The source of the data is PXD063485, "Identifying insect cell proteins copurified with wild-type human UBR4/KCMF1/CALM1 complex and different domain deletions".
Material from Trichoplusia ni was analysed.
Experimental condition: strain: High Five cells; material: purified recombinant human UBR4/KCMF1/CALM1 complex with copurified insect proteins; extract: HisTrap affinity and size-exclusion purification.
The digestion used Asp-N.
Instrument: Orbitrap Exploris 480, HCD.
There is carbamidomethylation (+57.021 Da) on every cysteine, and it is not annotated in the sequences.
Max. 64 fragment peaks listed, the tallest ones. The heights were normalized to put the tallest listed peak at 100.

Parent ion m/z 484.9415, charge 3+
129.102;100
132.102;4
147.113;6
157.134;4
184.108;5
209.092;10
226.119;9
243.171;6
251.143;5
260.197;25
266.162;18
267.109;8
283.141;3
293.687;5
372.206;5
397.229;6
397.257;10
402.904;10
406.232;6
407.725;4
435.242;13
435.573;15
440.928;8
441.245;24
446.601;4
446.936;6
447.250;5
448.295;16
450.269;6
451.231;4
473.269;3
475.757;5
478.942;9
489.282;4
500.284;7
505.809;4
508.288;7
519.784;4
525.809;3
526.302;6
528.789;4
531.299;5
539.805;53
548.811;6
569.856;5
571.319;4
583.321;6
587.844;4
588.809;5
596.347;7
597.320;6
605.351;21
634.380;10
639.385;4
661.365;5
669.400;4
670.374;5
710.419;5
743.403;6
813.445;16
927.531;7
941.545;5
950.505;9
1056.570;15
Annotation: y1 = 132.102, y2 = 260.197, y3 = 397.257, y4 = 526.302, y5 = 639.385, y6 = 710.419, y10^2 = 605.351, y11^2 = 669.400, y11^3 = 446.601, b4^2 = 251.143, b6 = 743.403, b6^2 = 372.206, b7^2 = 407.725, b8 = 927.531, b9 = 1056.570, b9^2 = 528.789, b10^2 = 597.320, b11^2 = 661.365, y2-NH3 = 243.171, y4-H2O = 508.288, b2-H2O = 226.119, b5-H2O = 596.347, b9-H2O^2 = 519.784, b10-NH3^2 = 588.809, p-H2O^3 = 478.942, internal-ALEH = 451.231, internal-TRLE = 500.284, y11^3+i = 446.936
Hits: {"DKTRLEALEHKL": "99%"}
Modifications: none; Chemical formula: C63H109N19O20; Theoretical neutral mass: 1451.8096 Da; Mass error: -4.8 ppm; Intensity explained: 33%; Backbone bonds with an ion: 9 of 11; Species: Trichoplusia ni; Stretches of unproven order: T3-R4, L5-E6